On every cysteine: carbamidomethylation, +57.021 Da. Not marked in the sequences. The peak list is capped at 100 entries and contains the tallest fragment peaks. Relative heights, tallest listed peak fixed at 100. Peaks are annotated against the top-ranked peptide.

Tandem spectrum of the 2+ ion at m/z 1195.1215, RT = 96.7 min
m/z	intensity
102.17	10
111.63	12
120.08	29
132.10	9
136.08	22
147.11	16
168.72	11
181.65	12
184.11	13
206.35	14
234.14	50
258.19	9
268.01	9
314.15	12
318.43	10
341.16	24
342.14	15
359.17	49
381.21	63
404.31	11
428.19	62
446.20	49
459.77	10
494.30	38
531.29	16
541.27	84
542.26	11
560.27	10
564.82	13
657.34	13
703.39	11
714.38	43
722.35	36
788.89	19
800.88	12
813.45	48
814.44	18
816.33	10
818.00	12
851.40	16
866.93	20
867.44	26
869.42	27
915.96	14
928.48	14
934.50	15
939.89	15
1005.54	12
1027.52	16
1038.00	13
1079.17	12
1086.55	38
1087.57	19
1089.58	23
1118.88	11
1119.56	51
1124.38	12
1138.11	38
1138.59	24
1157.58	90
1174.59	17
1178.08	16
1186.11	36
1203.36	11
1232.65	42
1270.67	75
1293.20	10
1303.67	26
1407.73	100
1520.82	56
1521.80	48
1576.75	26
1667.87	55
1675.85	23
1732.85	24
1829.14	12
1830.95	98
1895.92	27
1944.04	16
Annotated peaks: y1 (147.11), y2 (234.14), y3 (381.21), y4 (494.30), y6 (714.38), y7 (813.45), y8 (928.48), y10 (1086.55), y11 (1157.58), y12 (1270.67), y13 (1407.73), y14 (1520.82), y15 (1667.87), y16 (1830.95), y16^2+ (915.96), y17 (1944.04), y19^2+ (1089.58), y20^2+ (1138.11), b3 (359.17), b4 (446.20), b6 (722.35), b7 (869.42), b9 (1119.56), b10 (1232.65), b11 (1303.67), b14 (1576.75), b14^2+ (788.89), b15 (1675.85), b16 (1732.85), b16^2+ (866.93), b17 (1895.92), b3-H2O (341.16), b3-NH3 (342.14), b4-H2O (428.19), b5-H2O (541.27), b5-NH3 (542.26), b7-H2O (851.40), a2 (184.11), precursor-H2O^2+ (1186.11), Imm-F (120.08), Imm-Y (136.08)
Shortlist:
1) NPFSIYFLHLASADVGYLFSK	99%
PTMs: none | Formula: C116H165N25O30 | Theoretical neutral mass: 2388.2154 Da | Protein's organism: Homo sapiens | Residues the ladder does not order: S12-A13

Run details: The origin of the sample is Homo sapiens. Peptides were generated by digestion with trypsin. Fragmentation by HCD.